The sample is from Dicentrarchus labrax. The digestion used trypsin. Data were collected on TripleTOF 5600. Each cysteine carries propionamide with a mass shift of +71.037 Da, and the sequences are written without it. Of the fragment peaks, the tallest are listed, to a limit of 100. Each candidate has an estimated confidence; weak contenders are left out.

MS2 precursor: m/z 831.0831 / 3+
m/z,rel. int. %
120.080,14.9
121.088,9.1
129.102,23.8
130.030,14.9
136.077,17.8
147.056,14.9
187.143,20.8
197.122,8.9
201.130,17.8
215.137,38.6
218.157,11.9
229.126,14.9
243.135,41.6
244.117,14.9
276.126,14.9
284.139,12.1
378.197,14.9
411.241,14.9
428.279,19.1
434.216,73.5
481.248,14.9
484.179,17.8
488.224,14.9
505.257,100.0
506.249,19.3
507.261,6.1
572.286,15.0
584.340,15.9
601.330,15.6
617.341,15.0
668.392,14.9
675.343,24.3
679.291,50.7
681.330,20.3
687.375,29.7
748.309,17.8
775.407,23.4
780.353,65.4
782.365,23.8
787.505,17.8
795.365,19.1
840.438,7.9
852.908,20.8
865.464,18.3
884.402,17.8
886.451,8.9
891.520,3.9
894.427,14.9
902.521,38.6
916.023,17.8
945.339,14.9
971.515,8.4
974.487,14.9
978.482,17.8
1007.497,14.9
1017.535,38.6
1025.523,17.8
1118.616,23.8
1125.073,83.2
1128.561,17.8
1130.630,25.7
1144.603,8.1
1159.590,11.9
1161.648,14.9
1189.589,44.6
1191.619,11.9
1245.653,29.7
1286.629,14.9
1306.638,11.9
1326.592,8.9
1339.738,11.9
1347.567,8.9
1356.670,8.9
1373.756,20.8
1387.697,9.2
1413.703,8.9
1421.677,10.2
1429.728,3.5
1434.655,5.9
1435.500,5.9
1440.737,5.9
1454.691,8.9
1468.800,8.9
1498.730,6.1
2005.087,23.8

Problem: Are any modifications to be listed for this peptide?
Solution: No, there is none to report.

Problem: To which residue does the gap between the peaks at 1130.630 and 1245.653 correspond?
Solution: The interval measures 115.023 and matches aspartate (D), residue mass 115.027.

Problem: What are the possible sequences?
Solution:
1. LEDECSELKKDIDDLELTLAK: confident

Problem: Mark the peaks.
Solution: {"1125.073": "y19^2", "1189.589": "y20^2", "243.135": "b2", "215.137": "a2", "902.521": "y8", "1017.535": "y9", "687.375": "y12^2", "1245.653": "y11", "1130.630": "y10", "129.102": "y1-H2O", "2005.087": "y17", "1373.756": "y12", "681.330": "b11^2", "795.365": "b13^2", "787.505": "y7", "916.023": "y16^2", "1128.561": "b19-H2O^2"}

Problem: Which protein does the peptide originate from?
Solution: Myosin-7 (LOC127361460, A0A8C4E307), residues 939 to 959; the same sequence is also encoded elsewhere (other genes: 55).

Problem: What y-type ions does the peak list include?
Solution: y7, y8, y9, y10, y11, y12, y16, y17, y19 and y20.